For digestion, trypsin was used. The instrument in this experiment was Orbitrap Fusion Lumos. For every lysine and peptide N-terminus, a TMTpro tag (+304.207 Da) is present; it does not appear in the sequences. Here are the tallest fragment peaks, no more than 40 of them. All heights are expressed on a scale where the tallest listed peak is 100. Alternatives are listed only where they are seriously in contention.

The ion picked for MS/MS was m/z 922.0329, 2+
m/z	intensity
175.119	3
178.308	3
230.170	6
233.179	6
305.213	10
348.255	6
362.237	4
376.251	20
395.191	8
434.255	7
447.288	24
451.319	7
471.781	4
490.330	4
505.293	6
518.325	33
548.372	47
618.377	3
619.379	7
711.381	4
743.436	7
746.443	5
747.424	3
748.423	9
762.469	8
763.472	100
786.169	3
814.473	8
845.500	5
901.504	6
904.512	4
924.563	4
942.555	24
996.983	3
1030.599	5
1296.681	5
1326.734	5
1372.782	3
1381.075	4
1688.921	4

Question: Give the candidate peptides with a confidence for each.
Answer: AAAPGAASPPAEPK
P(correct): 99%

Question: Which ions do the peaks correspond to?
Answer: {"451.319": "y1", "548.372": "y2", "845.500": "y5", "942.555": "y6", "376.251": "b1", "447.288": "b2", "518.325": "b3", "743.436": "b6", "814.473": "b7", "901.504": "b8", "348.255": "a1", "490.330": "a3", "395.191": "PPAE internal", "305.213": "cleaved tag"}

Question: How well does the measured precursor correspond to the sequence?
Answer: The error is +0.9 ppm relative to the theoretical m/z of 922.0321.

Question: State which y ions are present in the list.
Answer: y1, y2, y5 and y6.

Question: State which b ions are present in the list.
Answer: b1, b2, b3, b6, b7 and b8.